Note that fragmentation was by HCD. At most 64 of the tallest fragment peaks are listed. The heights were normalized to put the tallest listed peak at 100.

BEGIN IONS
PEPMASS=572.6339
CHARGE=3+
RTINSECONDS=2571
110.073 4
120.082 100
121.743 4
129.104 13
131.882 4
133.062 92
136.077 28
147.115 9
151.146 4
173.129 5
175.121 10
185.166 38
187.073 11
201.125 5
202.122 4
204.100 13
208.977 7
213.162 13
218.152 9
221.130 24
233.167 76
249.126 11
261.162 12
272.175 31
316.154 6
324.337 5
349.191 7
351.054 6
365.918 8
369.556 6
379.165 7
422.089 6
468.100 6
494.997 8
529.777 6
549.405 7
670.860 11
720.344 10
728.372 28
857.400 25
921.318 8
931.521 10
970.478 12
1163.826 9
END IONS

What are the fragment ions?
[(147.115, "y1 +K"), (218.152, "y2 +A"), (349.191, "y3 +M"), (720.344, "y6 +EQN"), (857.400, "y7 +H"), (970.478, "y8 +L"), (670.860, "y12 2+"), (728.372, "y13 2+ +D"), (261.162, "b2 +FI"), (129.104, "y1-H2O"), (201.125, "y2-NH3"), (233.167, "a2"), (316.154, "int. IDS"), (110.073, "H immonium"), (120.082, "F immonium")]

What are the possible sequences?
FIDSLGLLHEQNMAK
How sure: 99%